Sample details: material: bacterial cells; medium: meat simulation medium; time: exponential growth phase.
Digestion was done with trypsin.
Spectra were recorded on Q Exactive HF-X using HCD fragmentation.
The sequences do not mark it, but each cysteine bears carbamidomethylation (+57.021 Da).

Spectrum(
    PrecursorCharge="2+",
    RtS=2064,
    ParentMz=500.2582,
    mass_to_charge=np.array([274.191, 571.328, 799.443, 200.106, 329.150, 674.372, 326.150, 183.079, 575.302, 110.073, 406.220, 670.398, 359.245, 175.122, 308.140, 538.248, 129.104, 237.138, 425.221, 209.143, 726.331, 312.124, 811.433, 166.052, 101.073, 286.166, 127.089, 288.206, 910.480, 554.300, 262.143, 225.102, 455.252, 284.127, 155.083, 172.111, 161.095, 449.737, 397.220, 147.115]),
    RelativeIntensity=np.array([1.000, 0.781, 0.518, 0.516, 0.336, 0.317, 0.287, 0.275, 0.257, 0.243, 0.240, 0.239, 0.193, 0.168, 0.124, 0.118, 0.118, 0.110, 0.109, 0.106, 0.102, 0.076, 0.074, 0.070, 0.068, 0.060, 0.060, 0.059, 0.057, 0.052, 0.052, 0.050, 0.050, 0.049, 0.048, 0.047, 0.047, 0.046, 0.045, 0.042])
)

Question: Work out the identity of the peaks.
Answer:
  175.122 y1 +R
  274.191 y2 +V
  575.302 y4 +WD
  674.372 y5 +V
  811.433 y6 +H
  406.220 y6^2
  449.737 y7^2 +S
  326.150 b3 +TSH
  425.221 b4 +V
  726.331 b6 +WD
  308.140 b3-H2O
  161.095 a2
  209.143 HV-CO internal
  225.102 SH internal
  237.138 HV internal
  538.248 HVWD internal
  110.073 imm(H)

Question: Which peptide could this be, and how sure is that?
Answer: TSHVWDVR
Estimated confidence: 90%
Likely also present: AQEVPDAIR (2+, m/z 499.77): b2 200.106, y2 288.206, b3 329.150, y3 359.245, y5 571.328, y6 670.398, y7 799.443